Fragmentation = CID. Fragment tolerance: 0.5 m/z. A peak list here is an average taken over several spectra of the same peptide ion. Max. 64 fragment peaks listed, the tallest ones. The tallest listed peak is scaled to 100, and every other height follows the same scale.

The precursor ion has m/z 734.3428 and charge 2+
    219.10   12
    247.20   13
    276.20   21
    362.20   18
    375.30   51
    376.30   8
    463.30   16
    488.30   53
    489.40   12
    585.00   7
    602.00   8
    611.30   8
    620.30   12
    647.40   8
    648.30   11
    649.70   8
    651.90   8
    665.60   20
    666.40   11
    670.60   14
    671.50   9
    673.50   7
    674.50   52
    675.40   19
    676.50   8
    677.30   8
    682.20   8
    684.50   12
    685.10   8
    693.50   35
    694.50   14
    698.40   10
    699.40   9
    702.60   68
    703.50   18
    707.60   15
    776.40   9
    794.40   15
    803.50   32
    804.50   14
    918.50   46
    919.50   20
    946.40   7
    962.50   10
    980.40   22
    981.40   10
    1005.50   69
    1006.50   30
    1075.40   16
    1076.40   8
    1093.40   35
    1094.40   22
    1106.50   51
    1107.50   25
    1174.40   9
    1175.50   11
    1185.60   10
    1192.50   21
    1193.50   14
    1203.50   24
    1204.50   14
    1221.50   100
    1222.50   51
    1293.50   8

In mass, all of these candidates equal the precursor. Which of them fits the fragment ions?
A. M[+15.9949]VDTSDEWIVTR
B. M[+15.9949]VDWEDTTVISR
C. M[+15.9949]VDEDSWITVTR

M[+15.9949]VDTSDEWIVTR (A). Matching the b and y ions to the spectrum gives 19 for A, 10 for B and 12 for C.

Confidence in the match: 99%
Ions assigned:
a2: 219.10
b2: 247.20
y2: 276.20
b3: 362.20
y3: 375.30
y3 13C: 376.30
b4: 463.30
y4: 488.30
y4 13C: 489.40
y10^2+: 611.30
b6-H2O: 647.40
y11-H2O^2+: 651.90
y5: 674.50
y5 13C: 675.40
b7-H2O: 776.40
b7: 794.40
y6: 803.50
y6 13C: 804.50
y7: 918.50
y7 13C: 919.50
b8: 980.40
b8 13C: 981.40
y8: 1005.50
y8 13C: 1006.50
b9-H2O: 1075.40
b9-H2O 13C: 1076.40
b9: 1093.40
b9 13C: 1094.40
y9: 1106.50
y9 13C: 1107.50
b10: 1192.50
b10 13C: 1193.50
y10: 1221.50
y10 13C: 1222.50
b11: 1293.50